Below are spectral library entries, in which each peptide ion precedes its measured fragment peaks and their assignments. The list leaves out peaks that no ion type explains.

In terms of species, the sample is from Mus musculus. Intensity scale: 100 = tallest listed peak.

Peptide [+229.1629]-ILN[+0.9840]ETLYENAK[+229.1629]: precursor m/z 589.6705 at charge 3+
136.076;100 "immonium Y"
230.171;65 "intact tag"
801.458;57 "b5"
376.277;57 "y1"
571.367;55 "b3"
700.410;44 "b4"
783.447;39 "b5-H2O"
561.357;39 "y3"
447.314;37 "y2"
343.255;32 "b1"
690.400;21 "y4"
430.287;20 "y2-NH3"
914.542;20 "b6"
456.339;17 "b2"
773.463;13 "a5"
544.331;13 "y3-NH3"
853.464;13 "y5"
315.260;11 "a1"
896.531;10 "b6-H2O"
265.119;10 "internal-YE-CO"
886.547;9 "a6"
673.373;8 "y4-NH3"
293.114;7 "internal-YE"
672.417;5 "a4"
836.439;5 "y5-NH3"
672.386;5 "y4-H2O"
Assignment confidence: very high

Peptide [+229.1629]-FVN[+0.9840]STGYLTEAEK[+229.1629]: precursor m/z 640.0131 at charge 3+
836.439;100 "b6"
136.076;88 "immonium Y"
576.358;61 "y3"
376.277;48 "y1"
591.336;43 "b3"
505.320;42 "y2"
999.503;39 "b7"
230.171;38 "intact tag"
661.338;37 "b4-NH3"
120.081;36 "immonium F"
971.508;32 "a7"
806.449;27 "y5"
705.401;24 "y4"
779.417;21 "b5"
377.240;18 "b1"
476.309;17 "b2"
678.369;15 "b4"
818.428;15 "b6-H2O"
203.103;11 "internal-TE-CO"
231.098;9 "internal-TE"
487.310;8 "y2-H2O"
687.390;7 "y4-H2O"
197.129;7 "internal-LT-H2O"
751.422;7 "a5"
761.406;6 "b5-H2O"
808.445;6 "a6"
660.360;5 "b4-H2O"
349.245;5 "a1"
215.140;5 "internal-LT"
448.314;4 "a2"
919.534;3 "y6"
213.088;3 "internal-TE-H2O"
1112.586;3 "b8"
244.158;3 "y2-H2O++"
Assignment confidence: very high